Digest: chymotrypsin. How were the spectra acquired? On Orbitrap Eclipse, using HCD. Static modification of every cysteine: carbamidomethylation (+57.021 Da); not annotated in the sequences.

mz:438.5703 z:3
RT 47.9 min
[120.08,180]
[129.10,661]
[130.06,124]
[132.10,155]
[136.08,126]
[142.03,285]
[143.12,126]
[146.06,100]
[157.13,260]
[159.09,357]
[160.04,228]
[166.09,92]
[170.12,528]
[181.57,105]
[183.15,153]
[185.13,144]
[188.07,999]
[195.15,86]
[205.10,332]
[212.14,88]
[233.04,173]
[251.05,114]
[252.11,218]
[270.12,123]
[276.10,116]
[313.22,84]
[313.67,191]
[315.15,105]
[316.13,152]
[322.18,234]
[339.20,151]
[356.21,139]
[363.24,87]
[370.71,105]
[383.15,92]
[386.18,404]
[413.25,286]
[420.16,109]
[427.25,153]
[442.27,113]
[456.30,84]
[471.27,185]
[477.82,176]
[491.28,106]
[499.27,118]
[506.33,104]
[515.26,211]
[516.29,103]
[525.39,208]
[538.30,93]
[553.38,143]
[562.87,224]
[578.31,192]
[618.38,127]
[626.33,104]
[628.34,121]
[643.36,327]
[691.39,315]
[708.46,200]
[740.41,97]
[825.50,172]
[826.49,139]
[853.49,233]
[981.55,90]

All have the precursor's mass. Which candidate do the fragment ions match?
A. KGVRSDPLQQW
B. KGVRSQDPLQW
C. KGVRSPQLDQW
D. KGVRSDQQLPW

(A)
b and y ions matched in the spectrum: 10 for A, 4 for B, 4 for C and 4 for D.

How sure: 0.99
Assigned peaks: y1 205.10, y8++ 515.26, b6 643.36, b6++ 322.18, b7 740.41, b7++ 370.71, b8 853.49, b8++ 427.25, b9 981.55, b9++ 491.28, y2-H2O 315.15, y2-NH3 316.13, b6-NH3++ 313.67, a8 825.50, internal PLQ 339.20, imm(W) 159.09